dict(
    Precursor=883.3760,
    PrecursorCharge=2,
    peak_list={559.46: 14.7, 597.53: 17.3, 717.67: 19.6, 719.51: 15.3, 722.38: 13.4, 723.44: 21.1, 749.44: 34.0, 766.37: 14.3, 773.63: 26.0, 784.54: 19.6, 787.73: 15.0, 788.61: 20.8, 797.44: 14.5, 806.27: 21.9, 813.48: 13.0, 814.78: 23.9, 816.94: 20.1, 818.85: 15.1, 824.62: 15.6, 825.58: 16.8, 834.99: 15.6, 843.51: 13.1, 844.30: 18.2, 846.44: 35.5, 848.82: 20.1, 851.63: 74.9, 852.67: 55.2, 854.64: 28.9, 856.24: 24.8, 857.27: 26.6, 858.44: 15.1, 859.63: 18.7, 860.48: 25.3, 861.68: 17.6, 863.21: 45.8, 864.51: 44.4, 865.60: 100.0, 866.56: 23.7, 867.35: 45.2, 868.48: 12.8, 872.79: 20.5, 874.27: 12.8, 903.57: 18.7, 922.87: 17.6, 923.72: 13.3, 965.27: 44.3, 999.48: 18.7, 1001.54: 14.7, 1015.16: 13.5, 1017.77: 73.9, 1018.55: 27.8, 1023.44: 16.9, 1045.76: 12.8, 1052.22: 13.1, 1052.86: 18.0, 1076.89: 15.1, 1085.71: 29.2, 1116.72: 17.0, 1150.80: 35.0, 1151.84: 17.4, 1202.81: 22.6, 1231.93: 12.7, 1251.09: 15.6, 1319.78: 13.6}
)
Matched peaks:
788.61 y8
903.57 y9 +D
1017.77 y11 +GG
1116.72 y12 +V
749.44 b6
806.27 b7 +G
846.44 b8-17
Candidate sequences:
1. M[Oxidation]WNSDVGGDGGAEGIER, probability 90%
Modifications: oxidation on M1
Precursor error: +0.1 ppm
Intensity explained: 14%
Backbone bonds with an ion: 5 of 16
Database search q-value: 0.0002
Neutral mass: 1764.737 Da
Order not fixed by the main ion series: M1-D5, G10-R17

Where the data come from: Organism: Selaginella moellendorffii. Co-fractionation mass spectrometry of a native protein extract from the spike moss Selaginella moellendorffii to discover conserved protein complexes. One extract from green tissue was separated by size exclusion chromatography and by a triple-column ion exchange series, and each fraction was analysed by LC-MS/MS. Sample details: run type: fraction series; material: green tissue; extract: native protein extract, size exclusion chromatography; fraction: SEC fraction 03. Protein cleavage by trypsin. The spectra were recorded on Orbitrap Fusion Lumos. Fragment tolerance: 0.5 m/z.